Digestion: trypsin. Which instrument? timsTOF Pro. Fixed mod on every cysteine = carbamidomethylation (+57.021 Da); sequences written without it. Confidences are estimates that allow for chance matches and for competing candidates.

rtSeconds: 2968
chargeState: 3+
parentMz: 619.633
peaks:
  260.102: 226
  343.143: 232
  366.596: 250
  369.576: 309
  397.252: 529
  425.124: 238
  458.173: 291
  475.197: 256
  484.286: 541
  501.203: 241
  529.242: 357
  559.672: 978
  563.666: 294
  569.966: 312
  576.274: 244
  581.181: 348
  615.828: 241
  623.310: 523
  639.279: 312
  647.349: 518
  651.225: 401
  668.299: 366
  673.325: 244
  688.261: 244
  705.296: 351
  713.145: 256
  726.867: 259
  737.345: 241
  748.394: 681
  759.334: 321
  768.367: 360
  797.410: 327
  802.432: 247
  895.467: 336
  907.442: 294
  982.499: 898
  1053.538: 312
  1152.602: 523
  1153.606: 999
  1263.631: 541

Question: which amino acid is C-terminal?
K, lysine.

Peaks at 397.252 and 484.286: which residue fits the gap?
The gap comes to 87.034. The residue that fits is serine (S), residue mass 87.032.

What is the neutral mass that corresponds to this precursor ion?
Neutral mass: 1855.877 Da; formula: (m/z − 1.00728) × 3.

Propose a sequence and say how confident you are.
TETNMQVASFTYSHIK
Reliability: confident

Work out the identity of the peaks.
397.252 y3
475.197 internal TNMQ
484.286 y4
647.349 y5
688.261 b6-NH3
705.296 b6
748.394 y6
895.467 y7
982.499 y8
1053.538 y9
1152.602 y10
1263.631 y11-NH3

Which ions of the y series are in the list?
y3, y4, y5, y6, y7, y8, y9 and y10.

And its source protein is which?
Vitellogenin-like (LOC113039913, A0A6P6J7D4, Carassius auratus), residues 577 to 592 (other genes whose proteins hold it: 9).

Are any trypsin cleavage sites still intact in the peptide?
None present.